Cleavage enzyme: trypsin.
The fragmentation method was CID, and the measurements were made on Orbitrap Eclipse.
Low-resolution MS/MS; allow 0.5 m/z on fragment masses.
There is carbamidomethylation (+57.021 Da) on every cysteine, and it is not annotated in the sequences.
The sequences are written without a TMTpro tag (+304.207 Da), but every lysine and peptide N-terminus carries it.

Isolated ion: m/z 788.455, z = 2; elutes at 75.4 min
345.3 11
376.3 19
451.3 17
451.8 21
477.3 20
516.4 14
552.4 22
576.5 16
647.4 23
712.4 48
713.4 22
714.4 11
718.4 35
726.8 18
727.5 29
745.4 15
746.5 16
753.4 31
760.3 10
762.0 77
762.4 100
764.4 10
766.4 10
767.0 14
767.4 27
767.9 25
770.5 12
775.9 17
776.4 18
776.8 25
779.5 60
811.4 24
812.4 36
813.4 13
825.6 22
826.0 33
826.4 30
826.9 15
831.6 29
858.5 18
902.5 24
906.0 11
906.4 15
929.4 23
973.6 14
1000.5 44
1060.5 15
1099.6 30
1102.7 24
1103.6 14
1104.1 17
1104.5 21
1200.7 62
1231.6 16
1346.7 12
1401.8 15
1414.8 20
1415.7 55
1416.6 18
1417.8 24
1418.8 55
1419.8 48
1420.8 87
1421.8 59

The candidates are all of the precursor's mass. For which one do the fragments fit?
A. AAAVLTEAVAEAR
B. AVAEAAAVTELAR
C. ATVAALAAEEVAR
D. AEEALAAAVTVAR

Candidate C: ATVAALAAEEVAR. Matched b and y ions stand at 5 for A, 5 for B, 18 for C and 5 for D.

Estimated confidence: high, 99%
Matched peaks:
345.3,y3
745.4,y7
858.5,y8
929.4,y9
1000.5,y10
1099.6,y11
1200.7,y12
376.3,b1
477.3,b2
576.5,b3
647.4,b4
718.4,b5
831.6,b6
902.5,b7
973.6,b8
1102.7,b9
1231.6,b10
1401.8,b12
779.5,prec-H2O^2
1103.6,b9 M+1